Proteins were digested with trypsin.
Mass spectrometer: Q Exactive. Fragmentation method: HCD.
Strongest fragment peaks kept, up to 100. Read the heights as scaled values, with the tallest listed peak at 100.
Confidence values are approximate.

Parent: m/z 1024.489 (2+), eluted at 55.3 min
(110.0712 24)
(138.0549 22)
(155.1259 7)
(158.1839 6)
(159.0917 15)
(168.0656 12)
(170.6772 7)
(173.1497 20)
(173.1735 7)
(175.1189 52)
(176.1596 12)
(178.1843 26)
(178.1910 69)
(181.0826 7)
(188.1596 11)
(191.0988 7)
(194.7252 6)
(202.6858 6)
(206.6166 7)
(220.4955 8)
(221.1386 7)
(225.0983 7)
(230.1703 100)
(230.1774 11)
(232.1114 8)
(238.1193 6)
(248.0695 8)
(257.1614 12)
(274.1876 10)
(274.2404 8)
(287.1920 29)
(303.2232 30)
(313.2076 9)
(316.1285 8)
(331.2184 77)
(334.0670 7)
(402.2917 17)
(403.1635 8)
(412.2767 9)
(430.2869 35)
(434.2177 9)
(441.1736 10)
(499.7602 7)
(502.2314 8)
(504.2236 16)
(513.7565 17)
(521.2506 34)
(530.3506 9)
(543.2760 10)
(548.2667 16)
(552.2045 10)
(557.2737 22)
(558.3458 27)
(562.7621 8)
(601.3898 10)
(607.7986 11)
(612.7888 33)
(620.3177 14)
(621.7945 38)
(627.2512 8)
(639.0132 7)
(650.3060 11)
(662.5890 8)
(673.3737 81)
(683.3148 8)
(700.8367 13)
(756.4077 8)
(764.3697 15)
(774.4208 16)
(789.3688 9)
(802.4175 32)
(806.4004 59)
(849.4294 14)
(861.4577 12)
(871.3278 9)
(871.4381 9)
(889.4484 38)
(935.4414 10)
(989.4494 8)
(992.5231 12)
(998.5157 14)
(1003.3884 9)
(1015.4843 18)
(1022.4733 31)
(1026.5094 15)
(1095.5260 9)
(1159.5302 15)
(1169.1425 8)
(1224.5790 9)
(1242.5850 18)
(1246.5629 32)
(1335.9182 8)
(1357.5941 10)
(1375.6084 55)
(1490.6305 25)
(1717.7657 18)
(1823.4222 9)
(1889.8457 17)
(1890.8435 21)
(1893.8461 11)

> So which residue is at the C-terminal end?
The residue is arginine (R).

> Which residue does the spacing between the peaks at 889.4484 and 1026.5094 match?
A difference of 137.0610 is observed; it matches histidine (H), residue mass 137.0589.

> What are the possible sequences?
{"[TMT6plex]-TVQDESHSEWVSC[Carbamidomethyl]VR": 0.99}

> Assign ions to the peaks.
* 175.1189 = y1 +R
* 274.1876 = y2 +V
* 434.2177 = y3 +C[Carbamidomethyl]
* 521.2506 = y4 +S
* 620.3177 = y5 +V
* 806.4004 = y6 +W
* 935.4414 = y7 +E
* 1022.4733 = y8 +S
* 1159.5302 = y9 +H
* 1246.5629 = y10 +S
* 1375.6084 = y11 +E
* 1490.6305 = y12 +D
* 1717.7657 = y14 +VQ
* 331.2184 = b1 +[TMT6plex]-T
* 430.2869 = b2 +V
* 558.3458 = b3 +Q
* 673.3737 = b4 +D
* 802.4175 = b5 +E
* 889.4484 = b6 +S
* 1026.5094 = b7 +H
* 513.7565 = b7 2+
* 557.2737 = b8 2+ +S
* 1242.5850 = b9 +E
* 621.7945 = b9 2+
* 764.3697 = b11 2+ +WV
* 257.1614 = y2-NH3
* 504.2236 = y4-NH3
* 789.3688 = y6-NH3
* 1357.5941 = y11-H2O
* 412.2767 = b2-H2O
* 871.4381 = b6-H2O
* 1095.5260 = b8-H2O
* 548.2667 = b8-H2O 2+
* 1224.5790 = b9-H2O
* 612.7888 = b9-H2O 2+
* 303.2232 = a1
* 402.2917 = a2
* 530.3506 = a3
* 774.4208 = a5
* 861.4577 = a6
* 998.5157 = a7
* 1015.4843 = precursor-H2O 2+
* 225.0983 = internal SH
* 248.0695 = internal SC[Carbamidomethyl]
* 316.1285 = internal EW
* 403.1635 = internal SEW
* 441.1736 = internal ESHS
* 502.2314 = internal SEWV
* 110.0712 = Imm-H
* 159.0917 = Imm-W
* 230.1703 = intact tag

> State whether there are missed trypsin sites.
It has none.

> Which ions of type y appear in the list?
y1, y2, y3, y4, y5, y6, y7, y8, y9, y10, y11, y12 and y14.